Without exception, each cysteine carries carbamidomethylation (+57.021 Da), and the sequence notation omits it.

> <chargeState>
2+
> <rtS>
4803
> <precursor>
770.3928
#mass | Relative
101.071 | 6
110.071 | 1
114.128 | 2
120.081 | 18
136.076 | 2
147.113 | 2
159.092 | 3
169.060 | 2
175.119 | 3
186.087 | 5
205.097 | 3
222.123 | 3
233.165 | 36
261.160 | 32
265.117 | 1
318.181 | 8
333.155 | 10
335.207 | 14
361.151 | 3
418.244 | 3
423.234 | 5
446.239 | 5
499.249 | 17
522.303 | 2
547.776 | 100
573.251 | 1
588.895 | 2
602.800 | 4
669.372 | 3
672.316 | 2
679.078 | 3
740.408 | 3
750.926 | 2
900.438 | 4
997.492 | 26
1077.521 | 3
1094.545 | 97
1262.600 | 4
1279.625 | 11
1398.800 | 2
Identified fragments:
175.12  y1+ +R
423.23  y3+ +TF
522.30  y4+ +V
669.37  y5+ +F
740.41  y6+ +A
900.44  y7+ +C
997.49  y8+ +P
499.25  y8++
1094.55  y9+ +P
547.78  y9++
1279.63  y11+ +GQ
261.16  b2+ +LF
318.18  b3+ +G
446.24  b4+ +Q
1077.52  y9-NH3+
602.80  y10-H2O++
1262.60  y11-NH3+
233.17  a2+
418.24  a4+
186.09  internal GQ
205.10  internal FG
333.16  internal FGQ
573.25  internal PPCAF
672.32  internal PPCAFV
101.07  imm. Q
120.08  imm. F
Shortlist:
* LFGQPPCAFVTFR, probability 99%
PTMs: only the fixed ones
Chemical formula: C73H106N18O17S
Mass error: +0.4 ppm
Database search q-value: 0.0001
Species: Mus musculus
Observed mass: 1538.771 Da

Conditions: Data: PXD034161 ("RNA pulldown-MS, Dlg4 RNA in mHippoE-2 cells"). Source species: Mus musculus. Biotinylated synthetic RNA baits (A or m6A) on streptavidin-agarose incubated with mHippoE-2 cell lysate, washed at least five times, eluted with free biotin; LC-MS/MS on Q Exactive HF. Sample details: strain: mHippoE-2; material: hippocampal cell line lysate; extract: RNA pulldown, streptavidin-agarose, biotin elution. Peptides were produced with trypsin as the protease. Spectra were acquired on Q Exactive HF.